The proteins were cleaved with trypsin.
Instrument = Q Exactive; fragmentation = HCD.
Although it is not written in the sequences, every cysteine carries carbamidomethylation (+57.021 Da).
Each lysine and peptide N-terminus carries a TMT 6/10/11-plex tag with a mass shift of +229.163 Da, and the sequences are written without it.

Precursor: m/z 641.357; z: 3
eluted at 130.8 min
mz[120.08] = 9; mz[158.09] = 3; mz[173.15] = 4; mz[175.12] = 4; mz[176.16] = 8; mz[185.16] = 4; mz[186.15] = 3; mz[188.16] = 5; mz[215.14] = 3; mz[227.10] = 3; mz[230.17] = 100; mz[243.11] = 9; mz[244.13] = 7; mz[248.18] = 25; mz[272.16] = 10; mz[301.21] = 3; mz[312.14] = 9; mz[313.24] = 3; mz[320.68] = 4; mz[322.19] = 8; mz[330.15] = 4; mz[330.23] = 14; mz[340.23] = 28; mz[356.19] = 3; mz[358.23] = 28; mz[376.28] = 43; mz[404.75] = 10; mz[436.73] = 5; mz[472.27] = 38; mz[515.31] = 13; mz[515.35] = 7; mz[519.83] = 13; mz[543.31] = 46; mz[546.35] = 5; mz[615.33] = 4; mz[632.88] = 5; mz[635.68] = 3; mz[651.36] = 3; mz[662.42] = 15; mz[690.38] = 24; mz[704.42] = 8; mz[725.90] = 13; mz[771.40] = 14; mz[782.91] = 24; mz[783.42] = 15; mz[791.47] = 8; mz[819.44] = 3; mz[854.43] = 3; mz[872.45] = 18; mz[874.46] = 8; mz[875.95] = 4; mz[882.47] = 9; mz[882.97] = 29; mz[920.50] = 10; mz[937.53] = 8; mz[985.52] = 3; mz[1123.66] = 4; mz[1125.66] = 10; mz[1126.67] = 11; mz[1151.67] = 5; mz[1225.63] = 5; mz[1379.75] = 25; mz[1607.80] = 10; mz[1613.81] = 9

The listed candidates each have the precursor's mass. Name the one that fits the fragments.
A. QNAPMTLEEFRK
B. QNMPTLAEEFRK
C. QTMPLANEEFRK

Option A: QNAPMTLEEFRK. Match counts for b and y ions: 13 for A, 9 for B and 7 for C.

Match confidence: very high, 99%
Peak labels:
120.08,imm F
215.14,int TL
230.17,tag ion
312.14,int PMT-H2O
330.15,int PMT
330.23,a1
340.23,y3 2+
358.23,b1
376.28,y1
404.75,y4 2+
472.27,b2
515.31,a3
515.35,y2-NH3
543.31,b3
635.68,parent-NH3 3+
662.42,y3-NH3
690.38,y9 2+
725.90,y10 2+
771.40,b5
791.47,y4-NH3
854.43,b6-H2O
872.45,b6
920.50,y5-NH3
937.53,y5
1151.67,y7
1379.75,y9